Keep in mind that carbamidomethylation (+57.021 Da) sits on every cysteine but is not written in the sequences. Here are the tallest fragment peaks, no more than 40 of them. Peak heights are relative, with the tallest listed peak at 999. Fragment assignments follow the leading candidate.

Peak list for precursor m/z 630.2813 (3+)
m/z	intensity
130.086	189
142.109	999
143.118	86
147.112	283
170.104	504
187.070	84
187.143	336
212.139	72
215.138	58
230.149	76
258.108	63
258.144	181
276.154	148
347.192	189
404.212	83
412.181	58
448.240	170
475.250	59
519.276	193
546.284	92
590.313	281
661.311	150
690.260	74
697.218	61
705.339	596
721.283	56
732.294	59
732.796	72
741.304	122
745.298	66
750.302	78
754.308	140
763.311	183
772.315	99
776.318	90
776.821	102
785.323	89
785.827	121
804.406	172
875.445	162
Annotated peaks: y1 +K 147.112, y2 +E 276.154, y3 +A 347.192, y4 +T 448.240, y5 +A 519.276, y6 +A 590.313, y7 +D 705.339, y8 +V 804.406, y9 +A 875.445, y14++ 745.298, b2 +TL 215.138, y1-NH3 130.086, y2-H2O 258.144, b15-NH3++ 763.311, a2 187.143, internal-DA 187.070, internal-DAA 258.108
Peptide matches:
1. TLKGETTTEAVDAATAEK with an iron(III) ion in place of three protons (+52.911 Da); the site is not settled - 90%
Protein: Immunoglobulin G-binding protein G (spg, P06654)
Position in protein: 237-254
Observed mass: 1887.822 Da

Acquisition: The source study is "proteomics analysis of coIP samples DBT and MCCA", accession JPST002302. Sample origin: Mus musculus. Experimental condition: genotype: wild type; treatment: anti-DBT antibody pull-down. The enzyme used for digestion was trypsin. Acquisition details: instrument Q Exactive, fragmentation HCD.